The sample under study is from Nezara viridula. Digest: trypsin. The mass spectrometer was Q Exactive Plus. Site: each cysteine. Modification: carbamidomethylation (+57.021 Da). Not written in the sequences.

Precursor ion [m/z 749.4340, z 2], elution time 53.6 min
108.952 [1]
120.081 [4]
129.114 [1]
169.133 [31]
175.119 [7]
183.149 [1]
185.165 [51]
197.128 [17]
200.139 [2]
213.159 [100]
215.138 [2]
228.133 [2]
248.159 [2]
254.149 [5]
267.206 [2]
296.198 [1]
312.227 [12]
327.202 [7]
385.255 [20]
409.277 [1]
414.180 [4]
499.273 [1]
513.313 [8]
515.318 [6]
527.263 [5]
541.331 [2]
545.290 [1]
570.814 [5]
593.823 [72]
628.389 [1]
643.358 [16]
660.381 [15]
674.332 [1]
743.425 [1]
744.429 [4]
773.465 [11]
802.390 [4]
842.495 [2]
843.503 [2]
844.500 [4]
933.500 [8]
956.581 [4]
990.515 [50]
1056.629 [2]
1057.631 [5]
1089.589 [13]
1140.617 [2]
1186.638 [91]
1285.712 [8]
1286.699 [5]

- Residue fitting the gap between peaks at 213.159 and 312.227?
  The observed gap, 99.068, agrees with the residue mass of valine (V), 99.068.

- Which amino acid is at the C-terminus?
  The residue is arginine (R).

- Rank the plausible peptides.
  LVVPVGCLFQPLR
Estimated confidence: 99%
Alternatives: none

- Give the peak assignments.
  imm F (120.081); imm R (129.114); internal VP-CO (169.133); y1 (175.119); a2 (185.165); internal VP (197.128); b2 (213.159); internal PVG (254.149); internal VVP (296.198); b3 (312.227); y3 (385.255); b4 (409.277); internal PVGC (414.180); y4 (513.313); internal PVGCL (527.263); y9++ (545.290); y10++ (593.823); y11++ (643.358); y5 (660.381); internal PVGCLF (674.332); y6 (773.465); y7 (933.500); y8 (990.515); y9 (1089.589); y10 (1186.638); y11 (1285.712)
Further peaks fit a co-eluting peptide: VLNLTLVDLPGITK (2+, m/z 748.46): y2 (248.159); b3 (327.202); y5 (515.318); b5 (541.331); y7 (743.425); y8 (842.495); y10 (1056.629)